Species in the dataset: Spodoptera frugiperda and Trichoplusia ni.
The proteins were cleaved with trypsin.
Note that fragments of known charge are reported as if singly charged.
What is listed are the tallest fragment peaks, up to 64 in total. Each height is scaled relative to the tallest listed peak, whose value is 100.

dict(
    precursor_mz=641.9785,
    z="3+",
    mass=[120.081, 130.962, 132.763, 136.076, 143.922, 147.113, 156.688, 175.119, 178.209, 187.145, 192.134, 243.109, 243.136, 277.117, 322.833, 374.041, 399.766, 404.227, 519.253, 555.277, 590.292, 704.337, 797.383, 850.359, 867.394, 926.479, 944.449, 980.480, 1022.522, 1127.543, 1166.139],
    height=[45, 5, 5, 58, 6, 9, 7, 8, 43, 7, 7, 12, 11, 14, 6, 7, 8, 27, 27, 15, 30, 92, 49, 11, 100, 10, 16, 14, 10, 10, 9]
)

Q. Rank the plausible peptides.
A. {"SPELQNQFLYNADTQR": "confident, 99%"}

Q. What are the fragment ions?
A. [(175.119, "y1"), (404.227, "y3"), (519.253, "y4"), (590.292, "y5"), (704.337, "y6"), (867.394, "y7"), (980.480, "y8"), (1127.543, "y9"), (555.277, "b5"), (797.383, "b7"), (944.449, "b8"), (850.359, "y7-NH3"), (243.109, "int. QN"), (243.136, "int. EL"), (120.081, "imm. F"), (136.076, "imm. Y")]

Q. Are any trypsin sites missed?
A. No missed cleavages.